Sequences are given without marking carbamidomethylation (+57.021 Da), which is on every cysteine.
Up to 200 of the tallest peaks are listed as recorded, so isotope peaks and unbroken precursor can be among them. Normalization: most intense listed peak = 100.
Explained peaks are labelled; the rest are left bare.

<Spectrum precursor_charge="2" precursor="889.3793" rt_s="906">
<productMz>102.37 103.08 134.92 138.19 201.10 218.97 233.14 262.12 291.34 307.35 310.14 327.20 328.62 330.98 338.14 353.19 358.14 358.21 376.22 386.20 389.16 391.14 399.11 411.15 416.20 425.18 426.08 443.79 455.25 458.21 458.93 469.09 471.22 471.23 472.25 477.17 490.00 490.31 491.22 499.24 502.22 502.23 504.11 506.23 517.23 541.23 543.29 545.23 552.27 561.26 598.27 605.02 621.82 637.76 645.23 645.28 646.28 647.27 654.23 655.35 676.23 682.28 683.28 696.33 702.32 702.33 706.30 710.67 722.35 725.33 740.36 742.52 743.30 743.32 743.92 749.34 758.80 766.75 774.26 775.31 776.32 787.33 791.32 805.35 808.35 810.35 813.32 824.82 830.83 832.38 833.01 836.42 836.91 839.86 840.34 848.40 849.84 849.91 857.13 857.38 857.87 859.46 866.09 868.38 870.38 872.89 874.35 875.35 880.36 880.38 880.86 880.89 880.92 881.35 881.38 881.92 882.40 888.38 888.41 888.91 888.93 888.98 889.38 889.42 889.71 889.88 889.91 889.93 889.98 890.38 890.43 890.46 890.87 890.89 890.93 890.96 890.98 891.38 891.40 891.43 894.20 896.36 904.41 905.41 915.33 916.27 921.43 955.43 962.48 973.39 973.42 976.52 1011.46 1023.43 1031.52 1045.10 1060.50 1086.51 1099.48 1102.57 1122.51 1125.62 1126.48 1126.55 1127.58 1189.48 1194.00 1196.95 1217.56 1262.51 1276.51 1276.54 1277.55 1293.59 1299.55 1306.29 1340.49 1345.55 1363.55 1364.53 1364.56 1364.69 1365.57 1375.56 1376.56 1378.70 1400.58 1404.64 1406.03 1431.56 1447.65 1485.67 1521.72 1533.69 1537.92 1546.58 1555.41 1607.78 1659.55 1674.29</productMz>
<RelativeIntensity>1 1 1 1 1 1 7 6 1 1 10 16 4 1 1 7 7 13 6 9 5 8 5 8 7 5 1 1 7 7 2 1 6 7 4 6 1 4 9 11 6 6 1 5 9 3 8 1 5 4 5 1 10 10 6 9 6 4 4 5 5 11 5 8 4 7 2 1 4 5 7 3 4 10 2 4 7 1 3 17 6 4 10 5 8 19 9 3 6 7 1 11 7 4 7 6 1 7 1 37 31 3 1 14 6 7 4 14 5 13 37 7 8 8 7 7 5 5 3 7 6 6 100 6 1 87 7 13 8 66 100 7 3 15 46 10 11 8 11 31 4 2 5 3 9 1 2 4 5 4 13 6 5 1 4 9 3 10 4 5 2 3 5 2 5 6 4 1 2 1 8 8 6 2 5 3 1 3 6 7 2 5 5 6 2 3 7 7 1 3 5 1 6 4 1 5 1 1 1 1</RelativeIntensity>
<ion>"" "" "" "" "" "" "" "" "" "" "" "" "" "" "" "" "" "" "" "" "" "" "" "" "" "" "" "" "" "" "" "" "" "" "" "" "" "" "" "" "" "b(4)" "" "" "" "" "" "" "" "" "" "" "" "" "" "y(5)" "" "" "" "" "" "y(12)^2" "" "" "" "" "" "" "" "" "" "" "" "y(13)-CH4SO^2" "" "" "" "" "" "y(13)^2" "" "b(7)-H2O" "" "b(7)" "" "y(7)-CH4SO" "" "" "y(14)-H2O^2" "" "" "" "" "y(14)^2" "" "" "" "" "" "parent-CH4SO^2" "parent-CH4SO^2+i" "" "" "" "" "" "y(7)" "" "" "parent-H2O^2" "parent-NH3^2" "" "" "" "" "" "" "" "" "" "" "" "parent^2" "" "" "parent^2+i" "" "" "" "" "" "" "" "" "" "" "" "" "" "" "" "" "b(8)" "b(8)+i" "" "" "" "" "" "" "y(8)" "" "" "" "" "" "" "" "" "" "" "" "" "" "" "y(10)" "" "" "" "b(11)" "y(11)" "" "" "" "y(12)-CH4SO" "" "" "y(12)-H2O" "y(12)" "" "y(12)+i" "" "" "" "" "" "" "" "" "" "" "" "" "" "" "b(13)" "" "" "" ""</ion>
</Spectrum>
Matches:
1. VEWSSDTVDNEHM(ox)GR 99%
Modifications: oxidation on M13
Elemental formula: C72H108N22O29S
Monoisotopic mass: 1776.7373 Da
Error: +3.8 ppm
Matched intensity: 30%
Cleavages seen: 10 of 14
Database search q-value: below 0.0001
Taxon: Mus musculus
Order not fixed by the main ion series: D6-T7, D9-N10, H12-M13, G14-R15

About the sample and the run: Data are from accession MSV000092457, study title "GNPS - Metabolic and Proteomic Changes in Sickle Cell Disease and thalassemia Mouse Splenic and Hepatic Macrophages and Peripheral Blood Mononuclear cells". The origin of the sample is Mus musculus. Sample details: material: spleen macrophages; health: beta-thalassemia; genotype: Hbbth3/+ (heterozygous beta1/beta2 globin deletion). Digest: trypsin. Instrument | timsTOF Pro 2.